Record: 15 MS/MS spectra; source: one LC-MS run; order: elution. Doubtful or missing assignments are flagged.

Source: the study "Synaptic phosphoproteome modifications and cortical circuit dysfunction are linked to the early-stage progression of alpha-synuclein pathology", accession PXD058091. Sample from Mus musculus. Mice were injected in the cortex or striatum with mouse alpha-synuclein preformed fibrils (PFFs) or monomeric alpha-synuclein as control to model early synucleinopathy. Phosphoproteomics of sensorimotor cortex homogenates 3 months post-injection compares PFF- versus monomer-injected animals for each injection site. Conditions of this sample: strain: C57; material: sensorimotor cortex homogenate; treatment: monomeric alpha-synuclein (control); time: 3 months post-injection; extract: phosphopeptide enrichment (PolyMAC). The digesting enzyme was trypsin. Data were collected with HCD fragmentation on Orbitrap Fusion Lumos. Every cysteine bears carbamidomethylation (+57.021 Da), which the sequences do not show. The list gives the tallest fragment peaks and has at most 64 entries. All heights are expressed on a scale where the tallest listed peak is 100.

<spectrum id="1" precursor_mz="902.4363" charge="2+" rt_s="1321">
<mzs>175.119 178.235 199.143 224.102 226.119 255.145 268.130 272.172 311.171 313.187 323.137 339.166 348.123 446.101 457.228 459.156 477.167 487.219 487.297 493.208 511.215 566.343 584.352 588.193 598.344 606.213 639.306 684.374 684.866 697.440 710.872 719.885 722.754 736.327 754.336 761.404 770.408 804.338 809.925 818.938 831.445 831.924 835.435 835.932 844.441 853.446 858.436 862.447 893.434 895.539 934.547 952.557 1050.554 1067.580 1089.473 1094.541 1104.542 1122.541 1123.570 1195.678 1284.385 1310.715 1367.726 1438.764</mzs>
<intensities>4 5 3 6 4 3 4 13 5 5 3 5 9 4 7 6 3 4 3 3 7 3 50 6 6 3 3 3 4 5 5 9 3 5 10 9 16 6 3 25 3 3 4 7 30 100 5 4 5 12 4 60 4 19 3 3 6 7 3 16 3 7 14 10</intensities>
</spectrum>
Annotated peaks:
  175.12 y1
  272.17 y2
  487.30 y4
  584.35 y5
  697.44 y6
  895.54 y8
  952.56 y9
  1067.58 y10
  1195.68 y11
  598.34 y11(2+)
  1310.72 y12
  1367.73 y13
  684.37 y13(2+)
  1438.76 y14
  719.89 y14(2+)
  770.41 y15(2+)
  818.94 y16(2+)
  255.15 y2-NH3
  566.34 y5-H2O
  934.55 y9-H2O
  1050.55 y10-NH3
  710.87 y14-H2O(2+)
  761.40 y15-H2O(2+)
  809.93 y16-H2O(2+)
  268.13 b3-H3PO4
  339.17 b4-H3PO4
  511.22 b6-H3PO4
  639.31 b7-H3PO4
  754.34 b8-H3PO4
  1122.54 b12-H3PO4
  853.45 parent-H3PO4(2+)
  893.43 parent-H2O(2+)
  313.19 internal PSK
Peptide candidates:
  S(+79.97)PTAGDKDGPTLPSKPR | 0.95

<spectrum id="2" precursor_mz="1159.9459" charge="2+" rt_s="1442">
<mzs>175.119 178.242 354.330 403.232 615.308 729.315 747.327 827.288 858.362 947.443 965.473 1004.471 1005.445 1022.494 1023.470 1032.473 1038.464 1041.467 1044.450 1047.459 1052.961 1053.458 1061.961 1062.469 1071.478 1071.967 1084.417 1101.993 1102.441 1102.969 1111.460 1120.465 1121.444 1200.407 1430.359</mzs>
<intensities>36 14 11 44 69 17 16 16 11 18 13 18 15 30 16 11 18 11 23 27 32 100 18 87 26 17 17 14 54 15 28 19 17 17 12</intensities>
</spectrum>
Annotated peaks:
  175.12 y1
  403.23 y3
  615.31 y5
  1120.47 y10
  827.29 b7
  965.47 y9-H3PO4
  1022.49 y10-H3PO4
  729.32 b7-H3PO4
  858.36 b8-H3PO4
Peptide candidates:
  TEARS(+79.97)SDEENGPPSS(+79.97)PDLDR | 0.45
  TEARSS(+79.97)DEENGPPSS(+79.97)PDLDR | 0.20
  T(+79.97)EARSSDEENGPPSS(+79.97)PDLDR | 0.20
The peaks do not settle the modification site.

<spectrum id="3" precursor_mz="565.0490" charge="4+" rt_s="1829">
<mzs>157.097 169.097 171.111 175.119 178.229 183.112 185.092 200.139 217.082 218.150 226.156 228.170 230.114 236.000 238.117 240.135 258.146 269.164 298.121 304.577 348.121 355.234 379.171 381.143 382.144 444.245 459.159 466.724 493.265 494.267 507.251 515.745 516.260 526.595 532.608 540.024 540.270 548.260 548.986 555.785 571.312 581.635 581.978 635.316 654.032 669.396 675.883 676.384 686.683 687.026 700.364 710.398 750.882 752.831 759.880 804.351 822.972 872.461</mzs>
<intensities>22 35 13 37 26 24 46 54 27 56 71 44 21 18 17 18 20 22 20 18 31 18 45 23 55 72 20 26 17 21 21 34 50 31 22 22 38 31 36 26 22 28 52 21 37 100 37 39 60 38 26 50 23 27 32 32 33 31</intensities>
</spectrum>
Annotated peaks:
  218.15 y2
  444.25 y4
  669.40 y6
  675.88 y12(2+)
  581.64 y15(3+)
  686.68 y18(3+)
  200.14 b2
  710.40 y13-H3PO4(2+)
  822.97 y15-H3PO4(2+)
  183.11 b2-NH3
  269.16 b3-H2O
  676.38 y12(2+) 13C
Peptide candidates:
  AKSPMPKS(+79.97)PVEEVKPKPEAK | 0.80
  AKS(+79.97)PMPKSPVEEVKPKPEAK | 0.10
The peaks do not settle the modification site.

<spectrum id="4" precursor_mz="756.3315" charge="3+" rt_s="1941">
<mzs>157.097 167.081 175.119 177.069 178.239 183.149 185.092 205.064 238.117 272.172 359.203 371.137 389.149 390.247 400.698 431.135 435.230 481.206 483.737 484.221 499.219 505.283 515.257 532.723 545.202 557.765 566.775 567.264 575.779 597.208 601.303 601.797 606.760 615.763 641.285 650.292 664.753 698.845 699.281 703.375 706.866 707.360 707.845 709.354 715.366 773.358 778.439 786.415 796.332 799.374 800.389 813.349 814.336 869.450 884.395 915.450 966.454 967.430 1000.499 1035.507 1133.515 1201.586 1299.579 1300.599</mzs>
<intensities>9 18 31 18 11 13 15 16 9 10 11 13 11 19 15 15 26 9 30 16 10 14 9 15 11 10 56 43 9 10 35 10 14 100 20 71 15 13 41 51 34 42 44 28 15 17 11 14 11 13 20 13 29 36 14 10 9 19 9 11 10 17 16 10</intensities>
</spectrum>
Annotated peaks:
  175.12 y1
  359.20 y3
  813.35 y7
  884.40 y8
  515.26 y5-H3PO4
  715.37 y7-H3PO4
  796.33 y7-NH3
  786.42 y8-H3PO4
  1000.50 y10-H3PO4
Peptide candidates:
  RQSSVTS(+79.97)QSQDVASLSS(+79.97)PSR | 0.10
  RQSS(+79.97)VTSQSQDVASLSS(+79.97)PSR | 0.10
  RQSSVT(+79.97)SQSQDVASLSS(+79.97)PSR | 0.10
  RQSSVTSQS(+79.97)QDVASLSS(+79.97)PSR | 0.10
The peaks do not settle the modification site.

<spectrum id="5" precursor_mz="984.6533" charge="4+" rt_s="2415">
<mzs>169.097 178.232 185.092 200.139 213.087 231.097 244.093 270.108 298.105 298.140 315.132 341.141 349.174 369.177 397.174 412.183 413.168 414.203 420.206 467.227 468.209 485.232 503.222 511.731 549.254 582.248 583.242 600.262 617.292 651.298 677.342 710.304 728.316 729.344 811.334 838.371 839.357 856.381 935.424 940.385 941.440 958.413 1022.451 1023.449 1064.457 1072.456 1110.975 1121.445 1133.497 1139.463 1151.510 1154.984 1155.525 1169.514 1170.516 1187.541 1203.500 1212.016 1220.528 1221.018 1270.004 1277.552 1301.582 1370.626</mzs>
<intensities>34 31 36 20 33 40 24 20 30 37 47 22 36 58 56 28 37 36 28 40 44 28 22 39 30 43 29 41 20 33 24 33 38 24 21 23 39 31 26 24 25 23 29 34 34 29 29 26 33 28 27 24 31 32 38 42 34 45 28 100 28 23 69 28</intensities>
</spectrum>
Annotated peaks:
  349.17 y3
  420.21 y4
  549.25 y5
  677.34 y6
  935.42 y8
  1064.46 y9
  315.13 b3
  414.20 b4
  485.23 b5
  600.26 b6
  728.32 b7
  856.38 b8
  1187.54 b11
  1133.50 y10-H3PO4
  1301.58 y12-H3PO4
  651.30 y12-H3PO4(2+)
  298.11 b3-NH3
  397.17 b4-NH3
  467.23 b5-H2O
  468.21 b5-NH3
  582.25 b6-H2O
  583.24 b6-NH3
  710.30 b7-H2O
  838.37 b8-H2O
  839.36 b8-NH3
  940.39 b9-NH3
  1169.51 b11-H2O
  169.10 internal PA
  200.14 internal AK
  213.09 internal TE-H2O
  231.10 internal TE
  244.09 internal DQ
  298.14 internal PAE
  412.18 internal PAEN
  1170.52 b11-H2O 13C
Peptide candidates:
  QADVADQQTTELPAENGETENQS(+79.97)PAS(+79.97)EEEKEAKSD | 0.75
  QADVADQQTTELPAENGET(+79.97)ENQSPAS(+79.97)EEEKEAKSD | 0.10
The peaks do not settle the modification site.

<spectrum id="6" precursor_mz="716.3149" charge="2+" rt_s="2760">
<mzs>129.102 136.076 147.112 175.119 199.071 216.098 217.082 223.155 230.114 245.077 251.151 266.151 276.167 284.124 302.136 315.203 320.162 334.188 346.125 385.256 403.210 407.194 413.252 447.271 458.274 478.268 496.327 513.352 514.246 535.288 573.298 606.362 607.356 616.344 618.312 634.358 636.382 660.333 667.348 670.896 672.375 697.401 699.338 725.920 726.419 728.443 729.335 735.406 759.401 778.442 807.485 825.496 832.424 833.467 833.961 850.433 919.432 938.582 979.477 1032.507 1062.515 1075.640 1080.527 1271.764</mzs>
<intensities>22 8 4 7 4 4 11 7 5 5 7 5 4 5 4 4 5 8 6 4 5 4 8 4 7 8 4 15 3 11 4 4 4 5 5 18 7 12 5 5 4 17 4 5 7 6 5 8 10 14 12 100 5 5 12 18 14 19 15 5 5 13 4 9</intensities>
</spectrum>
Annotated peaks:
  175.12 y1
  276.17 y2
  302.14 b3
  458.27 y4-H3PO4
  573.30 y5-H3PO4
  660.33 y6-H3PO4
  759.40 y7-H3PO4
  919.43 y8-H3PO4
  1032.51 y9-H3PO4
  284.12 b3-H2O
Peptide candidates:
  EATLCVSDLS(+79.97)TR | 0.80
  EATLCVSDLST(+79.97)R | 0.05
The peaks do not settle the modification site.

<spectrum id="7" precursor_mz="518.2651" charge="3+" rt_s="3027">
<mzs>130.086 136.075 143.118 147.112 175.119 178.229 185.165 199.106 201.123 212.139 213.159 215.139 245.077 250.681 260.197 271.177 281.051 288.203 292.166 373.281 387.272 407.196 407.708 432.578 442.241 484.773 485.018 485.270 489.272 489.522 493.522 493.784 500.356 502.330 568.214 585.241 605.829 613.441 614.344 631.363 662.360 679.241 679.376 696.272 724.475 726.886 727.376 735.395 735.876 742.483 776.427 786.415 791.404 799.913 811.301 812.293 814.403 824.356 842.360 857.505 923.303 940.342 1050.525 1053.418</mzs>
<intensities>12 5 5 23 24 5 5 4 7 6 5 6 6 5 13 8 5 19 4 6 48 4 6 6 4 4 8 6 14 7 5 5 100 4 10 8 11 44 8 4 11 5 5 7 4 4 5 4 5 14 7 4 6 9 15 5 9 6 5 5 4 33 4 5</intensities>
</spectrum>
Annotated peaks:
  175.12 y1
  288.20 y2
  387.27 y3
  500.36 y4
  250.68 y4(2+)
  613.44 y5
  742.48 y6
  857.51 y7
  568.21 b5
  696.27 b6
  811.30 b7
  940.34 b8
  1053.42 b9
  271.18 y2-NH3
  724.48 y6-H2O
  484.77 y8-NH3(2+)
  212.14 b2-H3PO4
  679.24 b6-NH3
  842.36 b8-H3PO4
  185.17 internal LV-CO
  213.16 internal LV
  245.08 internal DE
Peptide candidates:
  KT(+79.97)SGNQDEILVIR | 0.55
  KTS(+79.97)GNQDEILVIR | 0.40
The peaks do not settle the modification site.

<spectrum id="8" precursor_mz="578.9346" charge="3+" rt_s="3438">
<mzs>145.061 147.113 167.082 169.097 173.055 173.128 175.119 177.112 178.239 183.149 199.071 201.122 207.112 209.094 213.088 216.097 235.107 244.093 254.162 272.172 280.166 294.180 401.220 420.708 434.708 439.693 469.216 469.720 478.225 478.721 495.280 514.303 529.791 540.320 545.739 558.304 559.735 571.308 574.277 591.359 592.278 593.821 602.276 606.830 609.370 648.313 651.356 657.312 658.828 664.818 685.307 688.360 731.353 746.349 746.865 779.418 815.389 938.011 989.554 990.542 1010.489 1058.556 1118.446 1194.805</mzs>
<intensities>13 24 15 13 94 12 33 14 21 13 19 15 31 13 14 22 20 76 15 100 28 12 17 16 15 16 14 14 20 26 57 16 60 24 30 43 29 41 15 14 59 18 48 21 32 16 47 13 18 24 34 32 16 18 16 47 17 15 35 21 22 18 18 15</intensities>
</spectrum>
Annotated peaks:
  175.12 y1
  272.17 y2
  401.22 y3
  514.30 y4
  651.36 y5
  779.42 y6
  989.55 y8
  495.28 y8(2+)
  664.82 y11(2+)
  746.35 y12(2+)
  173.06 b2
  244.09 b3
  254.16 y2-H2O
  529.79 y9-H3PO4(2+)
  145.06 a2
  216.10 a3
Peptide candidates:
  DGAYATS(+79.97)PLQHLEPR | 0.98

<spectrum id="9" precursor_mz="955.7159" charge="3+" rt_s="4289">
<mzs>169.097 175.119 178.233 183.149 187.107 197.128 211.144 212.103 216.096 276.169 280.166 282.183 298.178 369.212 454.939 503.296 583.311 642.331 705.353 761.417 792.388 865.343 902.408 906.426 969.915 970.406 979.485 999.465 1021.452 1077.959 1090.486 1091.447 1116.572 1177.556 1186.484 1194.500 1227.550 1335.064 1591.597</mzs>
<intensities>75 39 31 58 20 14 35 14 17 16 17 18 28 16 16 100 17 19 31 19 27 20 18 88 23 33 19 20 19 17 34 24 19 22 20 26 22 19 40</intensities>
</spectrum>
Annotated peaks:
  175.12 y1
  276.17 y2
  503.30 y5
  705.35 y7
  792.39 y8
  906.43 y10
  1021.45 y11
  169.10 b2
  282.18 b3
  369.21 b4
  1090.49 y12-H3PO4
  1227.55 b11-H2O
  183.15 internal PL-CO
  211.14 internal PL
  212.10 internal NP
  216.10 internal TN
  280.17 internal PLS-H2O
  298.18 internal PLS
Peptide candidates:
  APLSFTNPLHS(+79.97)DDSDS(+79.97)DGGSSDGAVTR | 0.25
  APLSFT(+79.97)NPLHSDDSDS(+79.97)DGGSSDGAVTR | 0.20
  APLSFTNPLHSDDS(+79.97)DS(+79.97)DGGSSDGAVTR | 0.20
  APLSFTNPLHS(+79.97)DDS(+79.97)DSDGGSSDGAVTR | 0.05
The peaks do not settle the modification site.

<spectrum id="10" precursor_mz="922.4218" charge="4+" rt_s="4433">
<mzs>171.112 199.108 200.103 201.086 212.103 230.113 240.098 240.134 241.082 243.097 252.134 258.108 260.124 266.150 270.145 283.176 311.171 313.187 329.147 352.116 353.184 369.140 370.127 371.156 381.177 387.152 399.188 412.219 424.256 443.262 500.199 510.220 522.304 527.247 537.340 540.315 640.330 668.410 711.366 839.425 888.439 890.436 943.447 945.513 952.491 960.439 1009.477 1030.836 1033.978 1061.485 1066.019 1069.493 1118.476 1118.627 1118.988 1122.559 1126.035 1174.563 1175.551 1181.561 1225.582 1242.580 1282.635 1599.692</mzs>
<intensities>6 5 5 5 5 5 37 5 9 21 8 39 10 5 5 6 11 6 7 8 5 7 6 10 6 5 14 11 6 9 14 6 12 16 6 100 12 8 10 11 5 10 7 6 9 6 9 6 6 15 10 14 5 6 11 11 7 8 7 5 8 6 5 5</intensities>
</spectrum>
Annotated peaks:
  443.26 y4
  540.32 y5
  668.41 y6
  945.51 y8
  1118.48 y19(2+)
  243.10 b2
  371.16 b3
  500.20 b4
  1033.98 y18-H3PO4(2+)
  1069.49 y19-H3PO4(2+)
  1126.04 y20-H3PO4(2+)
  1225.58 y22-H3PO4(2+)
  252.13 internal PTA-H2O
  266.15 internal PPA
  270.15 internal PTA
  313.19 internal QLA
  329.15 internal AEQ
  369.14 internal EQE-H2O
  387.15 internal EQE
  399.19 internal EPTA
  527.25 internal PTAEQ
  640.33 internal PTAEQL
Peptide candidates:
  (+42.01)-AEQEPTAEQLAQIAAENEEDEHS(+79.97)VNYKPPAQK | 0.90

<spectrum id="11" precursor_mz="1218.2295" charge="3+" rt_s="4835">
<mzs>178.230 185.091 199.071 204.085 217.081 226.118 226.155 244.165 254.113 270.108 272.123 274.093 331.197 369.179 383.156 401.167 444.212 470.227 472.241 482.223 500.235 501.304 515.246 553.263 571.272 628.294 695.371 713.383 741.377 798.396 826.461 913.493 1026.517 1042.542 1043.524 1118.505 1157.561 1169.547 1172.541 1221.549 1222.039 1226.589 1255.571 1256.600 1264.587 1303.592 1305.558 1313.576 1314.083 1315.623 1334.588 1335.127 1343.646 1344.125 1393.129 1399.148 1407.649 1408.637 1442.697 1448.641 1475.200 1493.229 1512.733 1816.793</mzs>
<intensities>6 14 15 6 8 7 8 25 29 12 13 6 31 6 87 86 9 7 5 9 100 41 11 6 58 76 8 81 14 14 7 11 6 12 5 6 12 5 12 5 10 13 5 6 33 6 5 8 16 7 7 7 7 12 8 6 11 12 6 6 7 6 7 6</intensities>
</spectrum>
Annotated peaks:
  244.17 y2
  331.20 y3
  501.30 y5
  713.38 y7
  826.46 y8
  913.49 y9
  1042.54 y10
  1157.56 y11
  1221.55 y23(2+)
  1313.58 y25(2+)
  185.09 b2
  272.12 b3
  401.17 b4
  500.24 b5
  571.27 b6
  628.29 b7
  741.38 b8
  798.40 b9
  226.16 y2-H2O
  695.37 y7-H2O
  1226.59 y12-H3PO4
  1172.54 y23-H3PO4(2+)
  1264.59 y25-H3PO4(2+)
  1407.65 y29-H3PO4(2+)
  254.11 b3-H2O
  383.16 b4-H2O
  482.22 b5-H2O
  553.26 b6-H2O
  472.24 a5
  199.07 internal SE-H2O
  217.08 internal SE
  270.11 internal PDG
  369.18 internal PSPS
  470.23 internal PDGLS
  1314.08 y25(2+) 13C
Peptide candidates:
  (+42.01)-AASEVAGLGAGTPSPSESSALCASKS(+79.97)DESLPDGLSPK | 0.75
  (+42.01)-AASEVAGLGAGTPSPSESSALCAS(+79.97)KSDESLPDGLSPK | 0.15
The peaks do not settle the modification site.

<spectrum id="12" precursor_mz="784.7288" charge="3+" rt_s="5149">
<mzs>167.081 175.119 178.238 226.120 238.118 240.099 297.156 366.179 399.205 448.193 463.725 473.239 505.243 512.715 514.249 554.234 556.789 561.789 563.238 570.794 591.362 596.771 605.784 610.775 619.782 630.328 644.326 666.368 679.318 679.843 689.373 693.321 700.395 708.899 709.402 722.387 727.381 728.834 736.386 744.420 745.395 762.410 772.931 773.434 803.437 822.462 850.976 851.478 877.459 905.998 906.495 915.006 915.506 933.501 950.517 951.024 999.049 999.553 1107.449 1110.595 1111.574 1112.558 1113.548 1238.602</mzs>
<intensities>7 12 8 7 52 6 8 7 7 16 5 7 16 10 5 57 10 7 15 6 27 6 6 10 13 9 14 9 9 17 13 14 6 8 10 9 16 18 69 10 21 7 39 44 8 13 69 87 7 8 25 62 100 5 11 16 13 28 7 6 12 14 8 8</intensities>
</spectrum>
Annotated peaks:
  175.12 y1
  591.36 y5
  803.44 y7
  708.90 y13(2+)
  744.42 y14(2+)
  772.93 y15(2+)
  822.46 y16(2+)
  850.98 y17(2+)
  915.01 y18(2+)
  950.52 y19(2+)
  999.05 y20(2+)
  666.37 y20(3+)
  906.00 y18-H2O(2+)
  906.50 y18-NH3(2+)
  297.16 internal PAQ
  709.40 y13(2+) 13C
  773.43 y15(2+) 13C
  851.48 y17(2+) 13C
  915.51 y18(2+) 13C
  951.02 y19(2+) 13C
  999.55 y20(2+) 13C
Peptide candidates:
  TSS(+79.97)PAQGVGASVSALRPDLGFVR | 0.50
  TS(+79.97)SPAQGVGASVSALRPDLGFVR | 0.25
  T(+79.97)SSPAQGVGASVSALRPDLGFVR | 0.20
The peaks do not settle the modification site.

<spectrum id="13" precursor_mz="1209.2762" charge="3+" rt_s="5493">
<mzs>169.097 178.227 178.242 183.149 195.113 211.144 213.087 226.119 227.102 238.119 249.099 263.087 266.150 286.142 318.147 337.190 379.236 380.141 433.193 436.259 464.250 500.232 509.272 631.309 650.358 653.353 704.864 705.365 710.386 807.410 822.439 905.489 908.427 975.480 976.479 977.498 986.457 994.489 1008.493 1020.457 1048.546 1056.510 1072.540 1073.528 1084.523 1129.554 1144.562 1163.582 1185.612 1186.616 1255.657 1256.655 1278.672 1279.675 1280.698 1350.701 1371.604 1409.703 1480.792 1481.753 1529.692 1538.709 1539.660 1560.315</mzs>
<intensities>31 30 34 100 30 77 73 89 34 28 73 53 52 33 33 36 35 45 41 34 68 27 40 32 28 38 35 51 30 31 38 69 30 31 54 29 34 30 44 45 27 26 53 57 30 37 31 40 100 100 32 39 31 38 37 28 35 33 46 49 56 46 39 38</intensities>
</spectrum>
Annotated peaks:
  263.09 y2
  433.19 y4
  1255.66 y12
  211.14 b2
  379.24 b4
  1073.53 b22(2+)
  1185.61 b12-H3PO4
  183.15 a2
  266.15 internal PPA
  286.14 internal LGD
  1186.62 b12-H3PO4 13C
  1256.66 y12 13C
Peptide candidates:
  LPPAPCIRPGGS(+79.97)PPAAPASASLPQPILSNQGILGDE | 0.55

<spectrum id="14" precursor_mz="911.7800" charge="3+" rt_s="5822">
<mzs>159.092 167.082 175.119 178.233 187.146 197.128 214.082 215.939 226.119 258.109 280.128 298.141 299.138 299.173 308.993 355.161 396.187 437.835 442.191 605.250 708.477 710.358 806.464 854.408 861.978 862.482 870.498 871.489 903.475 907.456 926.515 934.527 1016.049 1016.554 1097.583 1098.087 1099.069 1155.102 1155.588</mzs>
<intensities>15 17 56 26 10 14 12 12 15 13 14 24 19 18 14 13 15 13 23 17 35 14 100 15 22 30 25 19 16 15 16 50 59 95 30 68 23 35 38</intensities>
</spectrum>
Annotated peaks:
  175.12 y1
  708.48 y6
  806.46 y13(2+)
  870.50 y14(2+)
  934.53 y15(2+)
  1016.05 y16(2+)
  1097.58 y17(2+)
  1155.10 y18(2+)
  861.98 y14-NH3(2+)
  214.08 b3-H3PO4
  442.19 b5-H3PO4
  605.25 b6-H3PO4
  226.12 internal QP
  159.09 imm. W
  862.48 y14-NH3(2+) 13C
  1016.55 y16(2+) 13C
  1098.09 y17(2+) 13C
Peptide candidates:
  SGS(+79.97)LDYYQQPGMYWIRPPLLIR | 0.55
  S(+79.97)GSLDYYQQPGMYWIRPPLLIR | 0.35
The peaks do not settle the modification site.

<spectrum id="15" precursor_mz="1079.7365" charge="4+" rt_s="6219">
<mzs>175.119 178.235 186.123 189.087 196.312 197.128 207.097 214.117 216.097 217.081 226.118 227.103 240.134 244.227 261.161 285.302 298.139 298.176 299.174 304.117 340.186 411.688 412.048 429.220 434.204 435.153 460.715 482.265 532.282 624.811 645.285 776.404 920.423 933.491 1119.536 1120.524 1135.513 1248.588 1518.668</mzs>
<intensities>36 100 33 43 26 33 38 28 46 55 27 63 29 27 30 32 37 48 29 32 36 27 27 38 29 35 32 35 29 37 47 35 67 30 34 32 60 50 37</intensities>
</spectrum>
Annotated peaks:
  207.10 y2
  298.18 b3
  429.22 b4
  645.29 b6
  920.42 b8
  1135.51 b10
  1248.59 b11
  189.09 y2-H2O
  304.12 y3-H2O
  435.15 y4-H2O
  1518.67 b14-H3PO4
  340.19 internal PEL
  482.27 internal PELAA
Peptide candidates:
  SPLMSEFQSQISS(+79.97)NPELAAIFESIQKDSSSTNLESMDTS | 0.10
  SPLMSEFQSQISSNPELAAIFESIQKDSSSTNLES(+79.97)MDTS | 0.10
  SPLMSEFQSQISSNPELAAIFES(+79.97)IQKDSSSTNLESMDTS | 0.05
  SPLMSEFQSQISSNPELAAIFESIQKDSSS(+79.97)TNLESMDTS | 0.05
The peaks do not settle the modification site.